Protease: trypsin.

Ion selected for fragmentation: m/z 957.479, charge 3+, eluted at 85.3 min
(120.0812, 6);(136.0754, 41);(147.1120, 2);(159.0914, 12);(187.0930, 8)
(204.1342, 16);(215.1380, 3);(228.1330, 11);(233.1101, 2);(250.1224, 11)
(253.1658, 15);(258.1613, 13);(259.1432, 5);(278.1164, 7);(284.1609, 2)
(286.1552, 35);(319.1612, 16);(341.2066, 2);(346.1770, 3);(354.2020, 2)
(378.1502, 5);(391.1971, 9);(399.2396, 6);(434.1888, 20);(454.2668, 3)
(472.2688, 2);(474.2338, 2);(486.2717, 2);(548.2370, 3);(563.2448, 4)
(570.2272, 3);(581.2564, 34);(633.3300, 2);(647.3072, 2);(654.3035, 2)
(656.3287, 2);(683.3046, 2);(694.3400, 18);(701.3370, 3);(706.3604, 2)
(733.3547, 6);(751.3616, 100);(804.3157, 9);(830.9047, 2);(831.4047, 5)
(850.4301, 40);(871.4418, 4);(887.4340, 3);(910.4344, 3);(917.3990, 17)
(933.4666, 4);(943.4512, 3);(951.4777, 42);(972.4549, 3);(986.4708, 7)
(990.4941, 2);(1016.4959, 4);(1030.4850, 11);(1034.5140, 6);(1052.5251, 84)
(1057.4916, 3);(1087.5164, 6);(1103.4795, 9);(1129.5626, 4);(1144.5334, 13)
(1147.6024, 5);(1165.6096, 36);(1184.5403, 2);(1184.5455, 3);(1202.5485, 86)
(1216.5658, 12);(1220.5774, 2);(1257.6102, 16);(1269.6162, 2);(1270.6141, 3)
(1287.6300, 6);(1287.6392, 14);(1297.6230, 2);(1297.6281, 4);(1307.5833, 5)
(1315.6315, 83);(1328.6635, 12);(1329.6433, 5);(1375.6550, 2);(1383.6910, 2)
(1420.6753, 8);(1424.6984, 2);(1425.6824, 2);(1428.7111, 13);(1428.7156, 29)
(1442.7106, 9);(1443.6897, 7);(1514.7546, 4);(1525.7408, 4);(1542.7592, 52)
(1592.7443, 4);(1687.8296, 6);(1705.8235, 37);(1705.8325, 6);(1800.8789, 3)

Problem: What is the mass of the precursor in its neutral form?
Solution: First m/z − 1.00728, then × 3: 2869.415 Da.

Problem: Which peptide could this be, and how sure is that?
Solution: VWLSFTHDTDILNYLTTVGLFDDGK
How sure: high, 99%

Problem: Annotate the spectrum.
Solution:
- y(1) +K, 147.1120
- y(2) +G, 204.1342
- y(3) +D, 319.1612
- y(4) +D, 434.1888
- y(5) +F, 581.2564
- y(6) +L, 694.3400
- y(7) +G, 751.3616
- y(8) +V, 850.4301
- y(9) +T, 951.4777
- y(10) +T, 1052.5251
- y(11) +L, 1165.6096
- y(12) +Y, 1328.6635
- y(13) +N, 1442.7106
- b(2) +VW, 286.1552
- b(3) +L, 399.2396
- b(4) +S, 486.2717
- b(7) +FTH, 871.4418
- b(8) +D, 986.4708
- b(9) +T, 1087.5164
- b(10) +D, 1202.5485
- b(11) +I, 1315.6315
- b(12) +L, 1428.7156
- b(13) +N, 1542.7592
- b(14) +Y, 1705.8235
- y(5)-H2O, 563.2448
- y(7)-H2O, 733.3547
- y(9)-H2O, 933.4666
- y(10)-H2O, 1034.5140
- y(11)-H2O, 1147.6024
- y(12)-NH3++, 656.3287
- y(13)-H2O, 1424.6984
- y(13)-NH3, 1425.6824
- b(10)-H2O, 1184.5403
- b(11)-H2O, 1297.6230
- b(13)-NH3, 1525.7408
- a(2), 258.1613
- a(11), 1287.6392
- a(13), 1514.7546
- internal LT, 215.1380
- internal LN, 228.1330
- internal LNY, 391.1971
- imm. F, 120.0812
- imm. Y, 136.0754
- imm. W, 159.0914

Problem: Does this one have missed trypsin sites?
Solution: No.

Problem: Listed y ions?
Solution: y1, y2, y3, y4, y5, y6, y7, y8, y9, y10, y11, y12 and y13.

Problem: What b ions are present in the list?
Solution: b2, b3, b4, b7, b8, b9, b10, b11, b12, b13 and b14.

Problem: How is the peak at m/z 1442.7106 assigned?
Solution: Ion y(13) is the peak at m/z 1442.7106: the last 13 residues (NYLTTVGLFDDGK), charge 1+.